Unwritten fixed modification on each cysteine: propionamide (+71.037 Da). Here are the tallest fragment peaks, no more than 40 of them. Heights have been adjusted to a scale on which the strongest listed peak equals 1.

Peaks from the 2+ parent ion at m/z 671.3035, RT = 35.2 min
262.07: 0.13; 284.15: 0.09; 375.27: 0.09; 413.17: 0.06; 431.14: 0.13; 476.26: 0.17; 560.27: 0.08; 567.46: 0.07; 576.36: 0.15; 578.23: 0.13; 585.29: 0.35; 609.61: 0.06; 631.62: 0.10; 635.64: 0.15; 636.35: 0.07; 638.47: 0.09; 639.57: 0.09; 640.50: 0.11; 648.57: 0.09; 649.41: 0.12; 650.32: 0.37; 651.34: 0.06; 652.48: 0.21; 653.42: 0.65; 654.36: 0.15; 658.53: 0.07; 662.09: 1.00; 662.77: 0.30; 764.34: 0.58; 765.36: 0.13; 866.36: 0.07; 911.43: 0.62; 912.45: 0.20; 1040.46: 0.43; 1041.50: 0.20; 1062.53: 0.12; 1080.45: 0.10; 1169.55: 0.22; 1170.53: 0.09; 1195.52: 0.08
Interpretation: ATEEFNCTIDK
Match confidence: 0.99
Other possibilities: -
Share of listed intensity explained: 71%; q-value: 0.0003; Organism: Clostridioides difficile; Neutral mass: 1340.592 Da; Order not shown by the fragments: A1-T2
Fragment annotation: 262.07 -> y2+, 284.15 -> b3-H2O+, 375.27 -> y3+, 413.17 -> b4-H2O+, 431.14 -> b4+, 476.26 -> y4+, 560.27 -> b5-H2O+, 576.36 -> y9-H2O++, 578.23 -> b5+, 585.29 -> y9++, 650.32 -> y5+, 651.34 -> y5+ M+1, 662.09 -> precursor-H2O++, 764.34 -> y6+, 765.36 -> y6+ M+1, 866.36 -> b7+, 911.43 -> y7+, 912.45 -> y7+ M+1, 1040.46 -> y8+, 1041.50 -> y8+ M+1, 1062.53 -> b9-H2O+, 1080.45 -> b9+, 1169.55 -> y9+, 1170.53 -> y9+ M+1, 1195.52 -> b10+

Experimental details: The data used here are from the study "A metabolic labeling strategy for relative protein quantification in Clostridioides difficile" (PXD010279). The sample was prepared from Clostridioides difficile 630. The sample: strain: 630Δerm; material: cells; extract: cytosolic protein fraction; medium: brain heart infusion (BHI) complex medium; time: late exponential phase; internal standard: 15N-labelled cells grown on 15N-CDCM. Enzyme: trypsin. Spectra were recorded on LTQ Orbitrap Velos using CID fragmentation. Low-resolution MS/MS; allow 0.5 m/z on fragment masses.